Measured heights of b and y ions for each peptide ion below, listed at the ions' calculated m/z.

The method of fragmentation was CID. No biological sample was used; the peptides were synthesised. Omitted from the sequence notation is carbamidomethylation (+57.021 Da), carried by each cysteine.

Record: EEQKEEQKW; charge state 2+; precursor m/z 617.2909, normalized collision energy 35
205.097	310	y1
258.127	81	b4 2+
259.092	124	b2
333.192	475	y2
360.172	115	y5 2+
387.151	199	b3
387.169	199	b6 2+
424.219	31	y6 2+
451.199	9	b7 2+
461.251	320	y3
488.248	999	y7 2+
515.246	605	b4
552.770	509	y8 2+
590.293	778	y4
644.289	119	b5
719.336	535	y5
773.331	541	b6
847.431	497	y6
901.390	626	b7
975.489	194	y7
1029.485	616	b8

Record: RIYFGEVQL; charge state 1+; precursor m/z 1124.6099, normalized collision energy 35
359.229	1	y3
433.256	60	b3
488.271	4	y4
545.293	5	y5
580.324	57	b4
637.346	150	b5
692.361	19	y6
766.388	999	b6
855.425	14	y7
865.457	211	b7
968.509	16	y8
993.515	447	b8

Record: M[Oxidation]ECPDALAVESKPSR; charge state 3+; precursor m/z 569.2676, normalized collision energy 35
175.119	5	y1
244.153	6	y4 2+
262.151	1	y2
277.085	99	b2
287.669	22	y5 2+
352.190	11	y6 2+
359.204	80	y3
401.725	26	y7 2+
437.116	268	b3
437.243	268	y8 2+
487.299	21	y4
493.785	22	y9 2+
529.304	77	y10 2+
534.169	21	b4
574.331	27	y5
586.817	34	y11 2+
635.344	816	y12 2+
649.196	9	b5
674.300	4	b12 2+
703.373	54	y6
715.359	999	y13 2+
720.233	19	b6
766.342	2	b14 2+
779.880	126	y14 2+
802.442	48	y7
833.317	13	b7
873.479	26	y8
904.354	30	b8
986.563	8	y9
1003.422	6	b9
1057.600	2	y10
1132.465	9	b10
1172.627	3	y11
1219.497	1	b11
1269.680	1	y12

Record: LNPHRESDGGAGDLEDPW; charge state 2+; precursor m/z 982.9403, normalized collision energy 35
302.150	370	y2
325.187	20	b3
417.177	120	y3
462.246	37	b4
503.739	36	b9 2+
532.249	50	b10 2+
546.219	21	y4
596.279	48	b12 2+
618.347	84	b5
653.792	90	b13 2+
659.304	102	y5
710.334	117	b14 2+
747.390	97	b6
752.321	43	y14 2+
774.330	125	y6
774.856	125	b15 2+
831.352	105	y7
832.369	999	b16 2+
834.422	110	b7
869.377	981	y16 2+
880.895	131	b17 2+
902.389	144	y8
926.398	98	y17 2+
949.449	477	b8
959.411	116	y9
1006.470	38	b9
1016.432	208	y10
1063.492	69	b10
1131.459	55	y11
1134.529	149	b11
1191.550	75	b12
1218.491	58	y12
1306.577	262	b13
1347.534	77	y13
1419.661	115	b14
1503.635	80	y14
1548.704	110	b15
1640.694	14	y15
1663.731	969	b16

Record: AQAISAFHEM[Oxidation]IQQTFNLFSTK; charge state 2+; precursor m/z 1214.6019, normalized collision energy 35
384.224	23	b4
471.256	43	b5
482.261	262	y4
595.345	271	y5
672.324	99	b12 2+
689.362	56	b7
709.388	324	y6
737.374	17	y12 2+
826.421	441	b8
856.456	347	y7
870.425	49	y14 2+
917.433	69	b16 2+
943.959	157	y15 2+
955.463	999	b9
957.504	593	y8
973.975	527	b17 2+
979.477	53	y16 2+
1022.993	614	y17 2+
1047.509	298	b18 2+
1079.536	250	y18 2+
1085.563	555	y9
1102.499	527	b10
1115.054	246	y19 2+
1141.549	94	b20 2+
1326.705	463	y11
1343.641	590	b12
1471.700	575	b13
1473.741	260	y12
1572.748	259	b14
1602.783	419	y13
1719.816	399	b15
1739.842	611	y14
1833.859	238	b16
1886.911	415	y15
1946.943	407	b17

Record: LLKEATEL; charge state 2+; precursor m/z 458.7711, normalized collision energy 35
132.102	85	y1
227.175	179	b2
261.145	34	y2
278.179	1	b5 2+
355.270	15	b3
362.192	79	y3
393.224	999	b7 2+
402.229	12	y7 2+
433.229	5	y4
484.313	11	b4
555.350	100	b5
562.272	39	y5
656.398	118	b6
690.367	668	y6
785.440	629	b7
803.451	62	y7